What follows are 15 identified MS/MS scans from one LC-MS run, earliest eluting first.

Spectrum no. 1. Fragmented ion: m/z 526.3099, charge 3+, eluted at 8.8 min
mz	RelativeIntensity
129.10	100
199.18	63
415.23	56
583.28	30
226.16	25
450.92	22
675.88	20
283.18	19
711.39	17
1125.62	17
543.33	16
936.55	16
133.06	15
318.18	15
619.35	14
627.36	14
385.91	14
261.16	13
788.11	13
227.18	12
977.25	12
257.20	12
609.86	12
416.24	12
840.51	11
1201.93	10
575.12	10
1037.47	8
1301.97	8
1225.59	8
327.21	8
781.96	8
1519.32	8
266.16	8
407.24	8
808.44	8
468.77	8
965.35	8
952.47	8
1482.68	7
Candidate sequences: {"LLPKKTESHKPGKN": "99%"}
Modifications: none
Error: -1.1 ppm
Matched intensity: 41%
Residues whose order the peaks leave open: K5-H9
Labelled peaks:
  133.06 y1
  261.16 y2
  318.18 y3
  415.23 y4
  543.33 y5
  1125.62 y10
  627.36 y11^2
  675.88 y12^2
  450.92 y12^3
  227.18 b2
  199.18 a2
  283.18 internal-KPG

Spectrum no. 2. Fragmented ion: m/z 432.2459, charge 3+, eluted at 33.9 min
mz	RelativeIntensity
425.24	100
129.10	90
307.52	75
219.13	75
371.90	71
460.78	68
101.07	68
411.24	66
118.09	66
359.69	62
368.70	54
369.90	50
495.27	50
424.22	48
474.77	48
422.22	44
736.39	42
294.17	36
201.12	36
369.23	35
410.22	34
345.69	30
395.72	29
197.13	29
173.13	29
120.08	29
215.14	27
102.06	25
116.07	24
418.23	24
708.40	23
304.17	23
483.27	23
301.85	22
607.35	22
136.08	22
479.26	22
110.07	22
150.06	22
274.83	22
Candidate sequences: {"RHQGKELVQTV": "99%"}
Modifications: none
Error: +0.4 ppm
Matched intensity: 44%
Residues whose order the peaks leave open: R1-H2
Labelled peaks:
  118.09 y1
  219.13 y2
  294.17 b2
  422.22 b3
  479.26 b4
  607.35 b5
  304.17 b5^2
  736.39 b6
  368.70 b6^2
  425.24 b7^2
  474.77 b8^2
  201.12 y2-18
  359.69 b6-18^2
  101.07 Imm-Q
  102.06 Imm-E
  110.07 Imm-H

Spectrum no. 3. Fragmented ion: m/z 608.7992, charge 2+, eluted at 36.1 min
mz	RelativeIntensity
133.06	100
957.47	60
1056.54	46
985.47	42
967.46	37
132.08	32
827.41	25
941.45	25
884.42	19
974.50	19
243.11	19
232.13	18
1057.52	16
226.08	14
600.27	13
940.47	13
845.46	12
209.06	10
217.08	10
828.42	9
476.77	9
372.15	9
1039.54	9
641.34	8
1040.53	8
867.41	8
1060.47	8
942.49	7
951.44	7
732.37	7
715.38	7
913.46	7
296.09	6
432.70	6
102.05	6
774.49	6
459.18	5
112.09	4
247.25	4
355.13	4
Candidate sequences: {"NQELRADGTVN": "99%"}
Modifications: none
Error: -0.4 ppm
Matched intensity: 64%
Residues whose order the peaks leave open: N1-Q2, A6-D7
Labelled peaks:
  133.06 y1
  232.13 y2
  732.37 y7
  845.46 y8
  974.50 y9
  243.11 b2
  372.15 b3
  641.34 b5
  827.41 b7
  884.42 b8
  985.47 b9
  828.42 y8-17
  957.47 y9-17
  226.08 b2-17
  355.13 b3-17
  867.41 b8-17
  967.46 b9-18
  600.27 parent-17^2
  102.05 Imm-E
  112.09 Imm-R-17

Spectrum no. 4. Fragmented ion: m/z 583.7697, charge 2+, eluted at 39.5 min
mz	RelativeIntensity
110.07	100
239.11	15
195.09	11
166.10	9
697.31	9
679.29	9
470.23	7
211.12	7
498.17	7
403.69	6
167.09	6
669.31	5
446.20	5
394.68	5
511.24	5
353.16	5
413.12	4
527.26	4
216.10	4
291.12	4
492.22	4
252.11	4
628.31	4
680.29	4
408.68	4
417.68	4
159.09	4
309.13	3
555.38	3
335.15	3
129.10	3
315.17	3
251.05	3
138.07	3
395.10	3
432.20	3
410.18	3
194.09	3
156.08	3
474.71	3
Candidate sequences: {"HTNWTGHGGTV": "99%"}
Modifications: none
Error: -1.4 ppm
Matched intensity: 76%
Residues whose order the peaks leave open: H1-T2, T10-V11
Labelled peaks:
  470.23 y5
  527.26 y6
  628.31 y7
  239.11 b2
  353.16 b3
  697.31 b6
  417.68 b7^2
  446.20 b8^2
  474.71 b9^2
  315.17 y4-18
  335.15 b3-18
  679.29 b6-18
  680.29 b6-17
  408.68 b7-18^2
  211.12 a2
  669.31 a6
  167.09 internal-GH-28
  195.09 internal-GH
  216.10 internal-TN
  252.11 internal-GHG
  309.13 internal-GHGG
  110.07 Imm-H
  159.09 Imm-W

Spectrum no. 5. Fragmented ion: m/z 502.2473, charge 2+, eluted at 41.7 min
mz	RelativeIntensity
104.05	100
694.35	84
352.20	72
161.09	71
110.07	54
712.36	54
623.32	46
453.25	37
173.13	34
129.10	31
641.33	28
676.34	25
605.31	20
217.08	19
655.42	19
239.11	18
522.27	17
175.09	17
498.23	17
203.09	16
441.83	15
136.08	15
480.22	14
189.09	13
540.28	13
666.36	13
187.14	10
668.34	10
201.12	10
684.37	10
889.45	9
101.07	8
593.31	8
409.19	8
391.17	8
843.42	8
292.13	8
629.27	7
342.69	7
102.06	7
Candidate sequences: {"TLHTSTAMAA": "99%"}
Modifications: none
Error: -0.4 ppm
Matched intensity: 68%
Residues whose order the peaks leave open: T1-H3
Labelled peaks:
  161.09 y2
  292.13 y3
  352.20 b3
  453.25 b4
  540.28 b5
  641.33 b6
  712.36 b7
  522.27 b5-18
  623.32 b6-18
  694.35 b7-18
  187.14 a2
  684.37 a7
  175.09 internal-AM-28
  189.09 internal-TS
  203.09 internal-AM
  239.11 internal-HT
  104.05 Imm-M
  110.07 Imm-H

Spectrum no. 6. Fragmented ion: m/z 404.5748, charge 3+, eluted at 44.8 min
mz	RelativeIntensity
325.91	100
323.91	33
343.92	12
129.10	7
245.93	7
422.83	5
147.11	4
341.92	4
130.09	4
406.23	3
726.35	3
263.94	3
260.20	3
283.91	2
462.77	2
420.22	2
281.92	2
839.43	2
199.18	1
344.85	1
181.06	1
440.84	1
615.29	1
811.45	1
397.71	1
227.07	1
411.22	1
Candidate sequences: {"(pyro)-QDNTRKIIIK": "90%"}
Modifications: cyclisation to pyroglutamate on the N-terminus
Error: -0.7 ppm
Matched intensity: 12%
Residues whose order the peaks leave open: Q1-D2, N3-K6
Labelled peaks:
  147.11 y1
  260.20 y2
  227.07 b2
  726.35 b6
  839.43 b7
  420.22 b7^2
  129.10 y1-18
  130.09 y1-17
  411.22 b7-18^2

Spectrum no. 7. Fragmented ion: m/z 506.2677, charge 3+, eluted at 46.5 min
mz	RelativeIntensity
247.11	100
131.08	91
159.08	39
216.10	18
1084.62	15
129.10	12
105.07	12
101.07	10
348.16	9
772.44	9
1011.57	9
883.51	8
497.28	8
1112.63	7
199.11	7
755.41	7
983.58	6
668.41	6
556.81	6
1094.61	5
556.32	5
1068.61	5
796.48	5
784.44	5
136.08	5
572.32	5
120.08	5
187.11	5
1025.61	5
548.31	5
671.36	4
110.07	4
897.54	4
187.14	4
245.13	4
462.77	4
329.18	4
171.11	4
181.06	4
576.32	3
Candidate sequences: {"SQLARAQKQTPMAS": "99%"}
Modifications: none
Error: -1.0 ppm
Matched intensity: 31%
Residues whose order the peaks leave open: S1-Q2, A4-R5, A6-Q7, P11-S14
Labelled peaks:
  216.10 b2
  329.18 b3
  556.32 b5
  755.41 b7
  883.51 b8
  1011.57 b9
  1112.63 b10
  556.81 b10^2
  159.08 y2-18
  497.28 b9-18^2
  1094.61 b10-18
  983.58 a9
  1084.62 a10
  101.07 Imm-Q

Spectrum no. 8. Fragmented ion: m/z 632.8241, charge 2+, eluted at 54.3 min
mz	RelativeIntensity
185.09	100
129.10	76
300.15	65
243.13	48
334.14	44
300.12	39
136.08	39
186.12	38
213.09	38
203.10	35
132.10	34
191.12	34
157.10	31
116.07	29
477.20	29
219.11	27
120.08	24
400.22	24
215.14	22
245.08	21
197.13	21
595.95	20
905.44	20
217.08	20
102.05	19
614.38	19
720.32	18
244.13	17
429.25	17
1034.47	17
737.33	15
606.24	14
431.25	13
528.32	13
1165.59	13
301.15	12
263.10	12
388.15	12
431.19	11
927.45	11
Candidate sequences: {"VGKDKPTYDEI": "99%"}
Modifications: none
Error: -0.8 ppm
Matched intensity: 33%
Residues whose order the peaks leave open: V1-G2, K3-D4, P6-E10
Labelled peaks:
  132.10 y1
  737.33 y6
  157.10 b2
  400.22 b4
  528.32 b5
  243.13 y2-18
  129.10 a2
  301.15 internal-GKD
  429.25 internal-GKDK
  477.20 internal-PTYD
  606.24 internal-PTYDE
  102.05 Imm-E
  136.08 Imm-Y

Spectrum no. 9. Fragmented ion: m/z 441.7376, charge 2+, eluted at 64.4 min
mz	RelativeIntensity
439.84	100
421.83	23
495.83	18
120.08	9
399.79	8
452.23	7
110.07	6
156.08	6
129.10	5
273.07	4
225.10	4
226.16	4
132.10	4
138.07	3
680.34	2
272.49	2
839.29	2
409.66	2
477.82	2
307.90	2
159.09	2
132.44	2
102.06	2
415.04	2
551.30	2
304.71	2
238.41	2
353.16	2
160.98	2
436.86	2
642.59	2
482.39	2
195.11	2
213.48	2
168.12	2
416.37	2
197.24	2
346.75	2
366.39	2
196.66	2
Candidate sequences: {"HSAGVVEAL": "90%"}
Modifications: none
Error: -0.0 ppm
Matched intensity: 11%
Residues whose order the peaks leave open: H1-S2, A3-G4
Labelled peaks:
  132.10 y1
  225.10 b2
  353.16 b4
  452.23 b5
  551.30 b6
  680.34 b7
  102.06 Imm-E
  110.07 Imm-H

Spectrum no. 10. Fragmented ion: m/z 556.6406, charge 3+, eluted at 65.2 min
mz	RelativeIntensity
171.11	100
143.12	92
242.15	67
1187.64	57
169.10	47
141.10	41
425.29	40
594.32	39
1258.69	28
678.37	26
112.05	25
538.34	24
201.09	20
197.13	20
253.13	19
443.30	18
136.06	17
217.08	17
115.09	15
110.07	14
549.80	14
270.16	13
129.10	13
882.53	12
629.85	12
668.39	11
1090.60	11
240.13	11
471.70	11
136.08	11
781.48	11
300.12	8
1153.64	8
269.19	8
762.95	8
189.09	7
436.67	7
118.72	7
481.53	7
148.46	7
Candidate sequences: {"GLAAPAPTARNKLTSEA": "90%"}
Modifications: none
Error: -0.2 ppm
Matched intensity: 64%
Residues whose order the peaks leave open: G1-L2, T8-A17
Labelled peaks:
  1090.60 y10
  1187.64 y11
  594.32 y11^2
  1258.69 y12
  629.85 y12^2
  678.37 y13^2
  171.11 b2
  242.15 b3
  201.09 y2-18
  143.12 a2
  141.10 internal-AP-28
  169.10 internal-AP
  189.09 internal-TS
  217.08 internal-SE
  240.13 internal-AAP
  668.39 internal-PTARNK

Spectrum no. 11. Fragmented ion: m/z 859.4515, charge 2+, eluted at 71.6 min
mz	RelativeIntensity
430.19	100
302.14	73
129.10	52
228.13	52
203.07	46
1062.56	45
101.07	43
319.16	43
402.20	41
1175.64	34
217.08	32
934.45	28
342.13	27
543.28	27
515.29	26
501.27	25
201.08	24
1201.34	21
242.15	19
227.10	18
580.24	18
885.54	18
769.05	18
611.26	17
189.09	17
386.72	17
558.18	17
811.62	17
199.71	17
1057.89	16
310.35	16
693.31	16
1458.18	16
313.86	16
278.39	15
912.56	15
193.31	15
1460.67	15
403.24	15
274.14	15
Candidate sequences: {"SDVQLIKTGDKVGASEA": "90%"}
Modifications: none
Error: -0.6 ppm
Matched intensity: 48%
Residues whose order the peaks leave open: S1-D2, T8-A17
Labelled peaks:
  934.45 y10
  1062.56 y11
  1175.64 y12
  203.07 b2
  302.14 b3
  430.19 b4
  543.28 b5
  201.08 y2-18
  274.14 a3
  402.20 a4
  228.13 internal-VGA
  101.07 Imm-Q

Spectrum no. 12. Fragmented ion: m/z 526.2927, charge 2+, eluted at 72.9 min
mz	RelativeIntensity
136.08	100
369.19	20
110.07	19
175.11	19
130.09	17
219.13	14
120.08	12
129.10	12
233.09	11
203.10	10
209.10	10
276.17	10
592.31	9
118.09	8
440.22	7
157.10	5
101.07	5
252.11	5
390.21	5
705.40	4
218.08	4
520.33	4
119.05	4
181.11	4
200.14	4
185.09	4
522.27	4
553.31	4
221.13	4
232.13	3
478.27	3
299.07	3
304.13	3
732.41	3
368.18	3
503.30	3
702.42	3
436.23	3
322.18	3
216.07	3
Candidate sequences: {"TTFKNLQTV": "99%"}
Modifications: none
Error: -0.1 ppm
Matched intensity: 26%
Residues whose order the peaks leave open: none
Labelled peaks:
  118.09 y1
  219.13 y2
  702.42 y6
  203.10 b2
  478.27 b4
  592.31 b5
  705.40 b6
  185.09 b2-18
  175.11 a2
  390.21 internal-FKN
  101.07 Imm-Q
  120.08 Imm-F

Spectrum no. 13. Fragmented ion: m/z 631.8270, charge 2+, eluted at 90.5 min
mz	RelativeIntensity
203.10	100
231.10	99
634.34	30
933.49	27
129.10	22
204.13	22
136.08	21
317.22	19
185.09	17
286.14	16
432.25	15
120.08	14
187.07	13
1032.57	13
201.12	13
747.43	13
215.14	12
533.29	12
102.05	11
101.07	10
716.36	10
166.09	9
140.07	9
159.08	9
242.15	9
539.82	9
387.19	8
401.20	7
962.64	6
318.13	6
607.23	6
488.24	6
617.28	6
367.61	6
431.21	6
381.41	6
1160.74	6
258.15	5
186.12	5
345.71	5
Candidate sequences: {"TEVGEITTDLGK": "99%"}
Modifications: none
Error: -0.6 ppm
Matched intensity: 73%
Residues whose order the peaks leave open: T1-E2, G11-K12
Labelled peaks:
  204.13 y2
  317.22 y3
  432.25 y4
  533.29 y5
  634.34 y6
  747.43 y7
  933.49 y9
  1032.57 y10
  231.10 b2
  387.19 b4
  129.10 y1-18
  186.12 y2-18
  203.10 a2
  159.08 internal-GE-28
  187.07 internal-GE
  215.14 internal-IT
  286.14 internal-EVG
  318.13 internal-TTD
  401.20 internal-GEIT
  431.21 internal-ITTD
  102.05 Imm-E

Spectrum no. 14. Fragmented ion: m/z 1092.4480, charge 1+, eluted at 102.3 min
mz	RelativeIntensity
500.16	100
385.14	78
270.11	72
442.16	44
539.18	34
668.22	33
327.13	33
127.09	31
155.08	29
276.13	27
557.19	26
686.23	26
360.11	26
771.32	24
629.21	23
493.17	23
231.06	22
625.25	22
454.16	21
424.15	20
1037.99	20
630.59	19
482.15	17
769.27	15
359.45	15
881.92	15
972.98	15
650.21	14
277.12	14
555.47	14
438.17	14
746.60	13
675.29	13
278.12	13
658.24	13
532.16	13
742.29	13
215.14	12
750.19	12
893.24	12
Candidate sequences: {"GPGDDDEIQF": "99%"}
Modifications: none
Error: -0.0 ppm
Matched intensity: 62%
Residues whose order the peaks leave open: G1-P2, G3-D4, I8-F10
Labelled peaks:
  155.08 b2
  327.13 b4
  442.16 b5
  557.19 b6
  686.23 b7
  276.13 y2-18
  424.15 b5-18
  539.18 b6-18
  668.22 b7-18
  127.09 a2
  658.24 a7
  270.11 internal-PGD
  360.11 internal-DDE
  385.14 internal-PGDD
  500.16 internal-PGDDD
  629.21 internal-PGDDDE

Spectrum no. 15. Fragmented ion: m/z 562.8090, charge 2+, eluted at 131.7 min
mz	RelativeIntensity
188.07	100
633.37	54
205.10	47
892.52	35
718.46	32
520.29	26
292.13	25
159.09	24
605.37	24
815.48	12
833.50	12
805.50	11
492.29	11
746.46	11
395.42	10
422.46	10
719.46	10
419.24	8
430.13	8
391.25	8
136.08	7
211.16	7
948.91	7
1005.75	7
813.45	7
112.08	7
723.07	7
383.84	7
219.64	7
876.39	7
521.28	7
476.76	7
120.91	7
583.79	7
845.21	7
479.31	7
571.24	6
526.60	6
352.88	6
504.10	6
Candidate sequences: {"RVYTLLSSW": "99%"}
Modifications: none
Error: +0.8 ppm
Matched intensity: 47%
Residues whose order the peaks leave open: R1-Y3
Labelled peaks:
  205.10 y1
  292.13 y2
  419.24 b3
  520.29 b4
  633.37 b5
  746.46 b6
  833.50 b7
  815.48 b7-18
  391.25 a3
  605.37 a5
  718.46 a6
  136.08 Imm-Y
  159.09 Imm-W

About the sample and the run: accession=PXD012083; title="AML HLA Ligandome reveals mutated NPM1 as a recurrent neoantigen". The biological material was derived from Homo sapiens. Experimental condition: material: peripheral blood mononuclear cells; clinical group: acute myeloid leukemia; extract: HLA-bound peptides (immunoprecipitation). Protease digestion: not performed. Fragmented using HCD.